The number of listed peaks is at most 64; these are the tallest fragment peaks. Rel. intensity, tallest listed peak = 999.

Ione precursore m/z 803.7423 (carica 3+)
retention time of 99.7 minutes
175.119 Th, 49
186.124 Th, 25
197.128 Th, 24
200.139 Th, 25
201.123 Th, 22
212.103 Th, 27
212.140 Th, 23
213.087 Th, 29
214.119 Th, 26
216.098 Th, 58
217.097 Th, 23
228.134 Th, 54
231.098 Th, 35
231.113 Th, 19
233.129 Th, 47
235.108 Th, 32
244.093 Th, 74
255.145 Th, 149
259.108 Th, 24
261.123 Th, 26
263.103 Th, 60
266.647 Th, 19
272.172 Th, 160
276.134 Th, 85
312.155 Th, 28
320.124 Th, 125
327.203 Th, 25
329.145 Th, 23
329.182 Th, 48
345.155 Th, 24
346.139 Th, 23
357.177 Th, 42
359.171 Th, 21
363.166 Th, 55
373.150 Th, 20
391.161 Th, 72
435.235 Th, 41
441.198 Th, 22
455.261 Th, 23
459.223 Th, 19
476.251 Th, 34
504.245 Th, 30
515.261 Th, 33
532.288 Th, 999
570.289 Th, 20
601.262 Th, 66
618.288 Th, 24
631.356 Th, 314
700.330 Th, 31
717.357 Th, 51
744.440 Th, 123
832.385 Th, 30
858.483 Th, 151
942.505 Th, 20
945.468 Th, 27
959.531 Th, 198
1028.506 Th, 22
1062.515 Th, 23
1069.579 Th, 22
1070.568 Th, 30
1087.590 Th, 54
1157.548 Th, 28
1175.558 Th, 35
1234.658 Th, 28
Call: FDGALNVDLTEFQTNLVPYPR
Estimated probability: 70%
Close rivals: FDGALNVDITEFQTNLVPYPR - 30%
I/L variants: identical fragment masses.
Peaks accounted for for the first candidate: 175.119 y1+, 186.124 int NV-CO, 197.128 int VP, 200.139 int LN-CO, 213.087 int TE-H2O, 214.119 int NV, 216.098 int TN, 228.134 int LN, 231.098 int TE, 233.129 int PY-CO, 235.108 a2+, 244.093 int DGA, 255.145 y2-NH3+, 261.123 int PY, 263.103 b2+, 266.647 y4++, 272.172 y2+, 276.134 int FQ, 320.124 b3+, 327.203 int LNV, 329.145 int NVD, 329.182 int TNL, 357.177 int DGAL, 363.166 a4+, 373.150 b4-H2O+, 391.161 b4+, 435.235 y3+, 476.251 a5+, 504.245 b5+, 515.261 y4-NH3+, 532.288 y4+, 601.262 b6-NH3+, 618.288 b6+, 631.356 y5+, 700.330 b7-NH3+, 717.357 b7+, 744.440 y6+, 832.385 b8+, 858.483 y7+, 942.505 y8-NH3+, 945.468 b9+, 959.531 y8+, 1028.506 b10-H2O+, 1069.579 y9-H2O+, 1070.568 y9-NH3+, 1087.590 y9+, 1157.548 b11-H2O+, 1175.558 b11+, 1234.658 y10+

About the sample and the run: Digestion protease: trypsin. Instrument used: Q Exactive.